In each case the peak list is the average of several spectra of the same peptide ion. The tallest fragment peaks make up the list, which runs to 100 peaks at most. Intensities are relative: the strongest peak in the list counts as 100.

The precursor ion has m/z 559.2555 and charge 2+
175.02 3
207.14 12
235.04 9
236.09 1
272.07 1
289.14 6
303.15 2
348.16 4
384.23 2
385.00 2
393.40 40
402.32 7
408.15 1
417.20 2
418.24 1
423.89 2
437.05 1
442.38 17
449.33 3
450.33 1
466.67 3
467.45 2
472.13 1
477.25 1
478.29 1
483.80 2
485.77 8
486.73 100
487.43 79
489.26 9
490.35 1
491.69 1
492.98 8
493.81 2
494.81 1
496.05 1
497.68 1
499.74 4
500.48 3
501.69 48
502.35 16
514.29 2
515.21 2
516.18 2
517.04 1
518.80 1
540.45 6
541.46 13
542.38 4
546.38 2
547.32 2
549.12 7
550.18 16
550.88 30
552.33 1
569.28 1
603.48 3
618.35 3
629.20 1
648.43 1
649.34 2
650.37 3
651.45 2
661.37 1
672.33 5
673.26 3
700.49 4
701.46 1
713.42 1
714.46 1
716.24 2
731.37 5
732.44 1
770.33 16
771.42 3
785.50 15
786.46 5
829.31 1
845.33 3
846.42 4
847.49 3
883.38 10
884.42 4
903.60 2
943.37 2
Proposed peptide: SFLS(+79.97)NSLNR (firm)
Modified residues: phosphorylation on S4 | Bond coverage: 7 of 8 | Protein's organism: Plasmodium falciparum
Assigned peaks: 175.02 = y1 | 207.14 = a2 | 235.04 = b2 | 289.14 = y2 | 348.16 = b3 | 393.40 = y7-H3PO4++ | 402.32 = y3 | 417.20 = b4-H3PO4 | 442.38 = y7++ | 489.26 = y4 | 490.35 = y4 isotope | 515.21 = b4 | 550.18 = p-H2O++ | 618.35 = b6-H3PO4 | 672.33 = y6-H3PO4 | 673.26 = y6-H3PO4 isotope | 731.37 = b7-H3PO4 | 732.44 = b7-H3PO4 isotope | 770.33 = y6 | 771.42 = y6 isotope | 785.50 = y7-H3PO4 | 786.46 = y7-H3PO4 isotope | 845.33 = b8-H3PO4 | 883.38 = y7 | 884.42 = y7 isotope

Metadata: The sample comes from Plasmodium falciparum. These are CID spectra. Fragments were measured at unit resolution, so match them within 0.5 m/z.